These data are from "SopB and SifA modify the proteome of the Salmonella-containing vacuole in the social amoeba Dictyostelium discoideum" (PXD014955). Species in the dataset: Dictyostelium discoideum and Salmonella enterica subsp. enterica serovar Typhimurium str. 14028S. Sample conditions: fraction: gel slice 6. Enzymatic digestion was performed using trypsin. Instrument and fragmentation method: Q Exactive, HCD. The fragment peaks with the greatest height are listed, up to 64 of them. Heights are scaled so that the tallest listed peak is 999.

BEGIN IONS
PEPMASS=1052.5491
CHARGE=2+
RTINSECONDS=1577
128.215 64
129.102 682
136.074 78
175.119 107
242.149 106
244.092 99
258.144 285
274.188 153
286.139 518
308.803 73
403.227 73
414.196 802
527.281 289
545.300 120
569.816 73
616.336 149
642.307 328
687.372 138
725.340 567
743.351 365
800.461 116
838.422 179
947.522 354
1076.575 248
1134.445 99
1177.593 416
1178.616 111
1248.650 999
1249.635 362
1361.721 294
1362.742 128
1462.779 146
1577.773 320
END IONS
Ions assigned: 129.10: a1 | 175.12: y1 | 242.15: int(QL) | 258.14: a2 | 274.19: y2 | 286.14: b2 | 403.23: y3 | 414.20: b3 | 527.28: b4 | 545.30: y5 | 616.34: y6 | 642.31: b5 | 687.37: y7 | 725.34: b6-H2O | 743.35: b6 | 800.46: y8 | 838.42: b7-H2O | 947.52: y9 | 1076.58: y10 | 1177.59: y11 | 1248.65: y12 | 1361.72: y13 | 1462.78: y14
Top candidate: (cam)-VEQLDTIATEFIAAAAEVR
Certainty: 70%